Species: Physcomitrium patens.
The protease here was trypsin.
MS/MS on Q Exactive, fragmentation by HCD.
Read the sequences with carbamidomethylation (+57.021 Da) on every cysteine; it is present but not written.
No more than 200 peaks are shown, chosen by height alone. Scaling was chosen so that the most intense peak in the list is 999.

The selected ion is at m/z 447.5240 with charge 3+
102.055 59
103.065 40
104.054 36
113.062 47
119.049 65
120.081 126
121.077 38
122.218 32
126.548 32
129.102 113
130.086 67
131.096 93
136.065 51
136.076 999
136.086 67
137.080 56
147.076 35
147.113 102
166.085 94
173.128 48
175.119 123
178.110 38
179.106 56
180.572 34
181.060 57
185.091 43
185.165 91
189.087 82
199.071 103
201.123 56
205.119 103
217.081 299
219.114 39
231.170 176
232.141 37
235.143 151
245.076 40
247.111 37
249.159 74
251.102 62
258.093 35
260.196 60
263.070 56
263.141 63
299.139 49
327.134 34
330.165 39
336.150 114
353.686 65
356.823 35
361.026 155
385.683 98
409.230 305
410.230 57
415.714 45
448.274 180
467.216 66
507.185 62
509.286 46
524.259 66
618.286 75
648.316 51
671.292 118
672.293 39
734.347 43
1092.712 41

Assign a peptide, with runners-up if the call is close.
EDYYVM(ox)DPHR (confidence 99%)

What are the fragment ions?
175.119 y1 +R, 409.230 y3 +PH, 205.119 y3 2+, 524.259 y4 +D, 671.292 y5 +M(ox), 336.150 y5 2+, 385.683 y6 2+ +V, 467.216 y7 2+ +Y, 245.076 b2 +ED, 353.686 y6-CH4SO 2+, 102.055 a1, 217.081 a2, 219.114 internal-VM(ox)-CO, 235.143 internal-YV-CO, 247.111 internal-VM(ox), 263.070 internal-M(ox)D, 263.141 internal-YV, 299.139 internal-YY-CO, 327.134 internal-YY, 104.054 Imm-M, 136.076 Imm-Y, 137.080 Imm-Y isotope, 410.230 y3 isotope, 672.293 y5 isotope

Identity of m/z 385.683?
The peak at m/z 385.683 belongs to y6 2+, i.e. the last 6 residues (VMDPHR), charge 2+.

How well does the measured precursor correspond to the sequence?
Compared with the calculated m/z (447.5240), the error amounts to -0.1 ppm.

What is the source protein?
Glutamate decarboxylase (LOC112291391, A0A2K1JIQ4), residues 189 to 198.